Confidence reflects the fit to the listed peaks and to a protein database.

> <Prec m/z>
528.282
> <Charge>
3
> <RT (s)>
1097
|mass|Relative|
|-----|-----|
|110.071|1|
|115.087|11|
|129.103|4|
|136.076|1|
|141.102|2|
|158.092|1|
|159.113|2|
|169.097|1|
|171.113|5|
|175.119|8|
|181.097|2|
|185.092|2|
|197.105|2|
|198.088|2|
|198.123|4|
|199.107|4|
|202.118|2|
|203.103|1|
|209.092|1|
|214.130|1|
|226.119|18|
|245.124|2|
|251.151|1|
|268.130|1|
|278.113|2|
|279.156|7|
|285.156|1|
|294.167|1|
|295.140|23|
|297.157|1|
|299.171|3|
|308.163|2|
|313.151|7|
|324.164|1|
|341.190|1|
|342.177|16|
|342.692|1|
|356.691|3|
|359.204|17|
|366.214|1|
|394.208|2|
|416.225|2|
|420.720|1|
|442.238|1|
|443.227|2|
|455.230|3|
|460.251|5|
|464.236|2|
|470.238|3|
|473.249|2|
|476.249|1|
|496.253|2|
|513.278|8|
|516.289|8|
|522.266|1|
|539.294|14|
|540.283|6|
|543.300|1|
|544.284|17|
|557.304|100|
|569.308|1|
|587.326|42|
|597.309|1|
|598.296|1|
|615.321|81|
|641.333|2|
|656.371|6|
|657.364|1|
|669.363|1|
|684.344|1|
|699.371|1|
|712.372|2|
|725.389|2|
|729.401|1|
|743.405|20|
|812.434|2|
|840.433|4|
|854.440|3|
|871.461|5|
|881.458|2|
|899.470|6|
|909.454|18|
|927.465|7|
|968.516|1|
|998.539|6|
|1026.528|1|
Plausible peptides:
1. GRTTGAAPQSVPTPSR (confidence 99%)
Formula: C65H111N23O23
Theoretical neutral mass: 1581.8223 Da
Order not shown by the fragments: G1-R2, P14-S15
Annotated peaks: y1 at 175.119; y3 at 359.204; y4 at 460.251; y5 at 557.304; y5^2 at 279.156; y6 at 656.371; y7 at 743.405; y8 at 871.461; y9 at 968.516; b2 at 214.130; b3^2 at 158.092; b4 at 416.225; b5 at 473.249; b6 at 544.284; b7 at 615.321; b7^2 at 308.163; b8 at 712.372; b8^2 at 356.691; b9 at 840.433; b9^2 at 420.720; b10 at 927.465; b10^2 at 464.236; b11 at 1026.528; y2-17 at 245.124; y3-18 at 341.190; y3-17 at 342.177; y4-18 at 442.238; y4-17 at 443.227; y5-18 at 539.294; y5-17 at 540.283; y7-18 at 725.389; y8-17 at 854.440; y9-17^2 at 476.249; b2-17 at 197.105; b7-18 at 597.309; b7-17 at 598.296; b10-18 at 909.454; a6 at 516.289; a7 at 587.326; a9 at 812.434; a10 at 899.470; a11 at 998.539; int AP-28 at 141.102; int AP at 169.097; int PT-28 at 171.113; int PT-18 at 181.097; int PS at 185.092; int PQ-28 at 198.123; int PT at 199.107; int TT at 203.103; int PQ at 226.119; int PQS-18 at 295.140; int APQ at 297.157; int PQS at 313.151

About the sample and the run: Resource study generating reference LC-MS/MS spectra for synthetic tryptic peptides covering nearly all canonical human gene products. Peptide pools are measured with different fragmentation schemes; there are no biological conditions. Conditions of this sample: run type: standard. The method of fragmentation was HCD. No biological sample was used; the peptides were synthesised.